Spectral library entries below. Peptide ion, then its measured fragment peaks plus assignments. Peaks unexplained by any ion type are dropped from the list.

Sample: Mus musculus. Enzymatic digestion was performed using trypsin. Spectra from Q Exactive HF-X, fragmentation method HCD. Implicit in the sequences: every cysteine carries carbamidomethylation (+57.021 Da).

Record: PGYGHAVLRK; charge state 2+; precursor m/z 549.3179
110.072,27 Imm-H
127.087,11 a2+
129.103,100 y1-H2O+
129.113,8 Imm-R
130.087,16 y1-NH3+
136.076,34 Imm-Y
147.113,28 y1+
155.082,44 b2+
303.215,12 y2+
318.146,13 b3+
347.172,8 a4+
362.237,12 y6++
375.167,11 b4+
390.744,8 y7++
416.299,11 y3+
472.276,31 y8++
476.263,25 b9++
484.235,16 a5+
500.790,42 y9++
512.230,23 b5+
515.368,22 y4+
540.316,41 parent-H2O++
540.808,28 parent-NH3++
583.264,15 b6+
586.406,46 y5+
723.463,27 y6+
780.493,31 y7+
943.560,13 y8+
1000.574,25 y9+
Confidence: near certain, 99%